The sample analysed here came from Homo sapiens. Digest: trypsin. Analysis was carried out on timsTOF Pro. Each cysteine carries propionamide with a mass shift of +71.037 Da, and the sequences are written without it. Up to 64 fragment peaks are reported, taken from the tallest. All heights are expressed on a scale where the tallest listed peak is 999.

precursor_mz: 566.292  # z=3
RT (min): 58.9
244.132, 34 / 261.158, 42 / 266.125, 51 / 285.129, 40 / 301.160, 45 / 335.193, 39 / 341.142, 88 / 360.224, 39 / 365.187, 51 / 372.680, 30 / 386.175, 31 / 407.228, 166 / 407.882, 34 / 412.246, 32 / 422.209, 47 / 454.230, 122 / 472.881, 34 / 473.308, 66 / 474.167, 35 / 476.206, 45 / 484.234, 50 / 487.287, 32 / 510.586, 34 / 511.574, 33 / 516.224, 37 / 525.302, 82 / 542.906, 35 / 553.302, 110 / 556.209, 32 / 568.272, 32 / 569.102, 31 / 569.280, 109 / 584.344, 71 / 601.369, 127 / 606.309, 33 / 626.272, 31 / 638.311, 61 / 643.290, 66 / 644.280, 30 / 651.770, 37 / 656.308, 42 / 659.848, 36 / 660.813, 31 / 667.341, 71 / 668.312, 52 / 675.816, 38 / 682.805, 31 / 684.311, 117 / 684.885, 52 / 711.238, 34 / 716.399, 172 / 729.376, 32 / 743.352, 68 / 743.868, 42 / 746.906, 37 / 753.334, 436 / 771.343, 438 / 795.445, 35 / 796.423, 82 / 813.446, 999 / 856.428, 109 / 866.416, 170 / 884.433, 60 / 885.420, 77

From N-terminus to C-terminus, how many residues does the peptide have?
16 residues in total.

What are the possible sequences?
1. AGHVGFDSLPDQLVNK: 99%

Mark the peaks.
244.132,y2-NH3
261.158,y2
266.125,b3
360.224,y3
386.175,b8 2+
407.228,y7 2+
422.209,b5
454.230,int. LPDQ
473.308,y4
553.302,int. PDQLV
569.280,b6
584.344,y5-NH3
601.369,y5
660.813,b13-NH3 2+
667.341,int. PDQLVN
684.311,b7
716.399,y6
743.352,a8
753.334,b8-H2O
771.343,b8
795.445,y7-H2O
796.423,y7-NH3
813.446,y7
856.428,a9
866.416,b9-H2O
884.433,b9

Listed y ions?
y2, y3, y4, y5, y6 and y7.